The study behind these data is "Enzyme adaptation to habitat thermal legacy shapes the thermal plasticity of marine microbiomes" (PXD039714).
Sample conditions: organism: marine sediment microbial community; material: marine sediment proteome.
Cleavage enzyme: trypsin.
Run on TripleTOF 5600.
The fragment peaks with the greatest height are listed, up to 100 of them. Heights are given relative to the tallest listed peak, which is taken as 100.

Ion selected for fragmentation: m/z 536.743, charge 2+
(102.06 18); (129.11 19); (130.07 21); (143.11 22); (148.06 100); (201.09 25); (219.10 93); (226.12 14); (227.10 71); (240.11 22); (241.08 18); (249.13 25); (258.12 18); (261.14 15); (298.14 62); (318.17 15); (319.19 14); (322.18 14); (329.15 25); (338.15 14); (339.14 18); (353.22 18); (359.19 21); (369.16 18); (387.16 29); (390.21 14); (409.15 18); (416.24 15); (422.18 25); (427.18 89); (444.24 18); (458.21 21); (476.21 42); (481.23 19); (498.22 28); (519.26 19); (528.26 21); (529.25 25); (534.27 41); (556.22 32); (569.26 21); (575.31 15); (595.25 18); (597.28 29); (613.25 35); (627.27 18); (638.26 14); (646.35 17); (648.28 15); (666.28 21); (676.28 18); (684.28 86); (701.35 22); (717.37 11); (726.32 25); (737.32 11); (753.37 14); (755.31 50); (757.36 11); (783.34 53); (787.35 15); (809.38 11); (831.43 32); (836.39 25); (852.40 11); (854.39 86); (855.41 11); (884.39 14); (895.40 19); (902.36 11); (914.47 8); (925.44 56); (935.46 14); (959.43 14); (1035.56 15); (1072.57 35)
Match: VAPEAEEGAAE
Match probability: 99%
Mods: none
Cleavages seen: 7 of 10
Peak assignments: 148.06 y1+; 201.09 y2-H2O+; 219.10 y2+; 329.15 y4-H2O+; 427.18 int. PEAE; 476.21 y5+; 556.22 int. PEAEE; 597.28 b6+; 613.25 int. PEAEEG; 676.28 y7+; 726.32 b7+; 783.34 b8+; 836.39 b9-H2O+; 854.39 b9+; 902.36 y9+; 925.44 b10+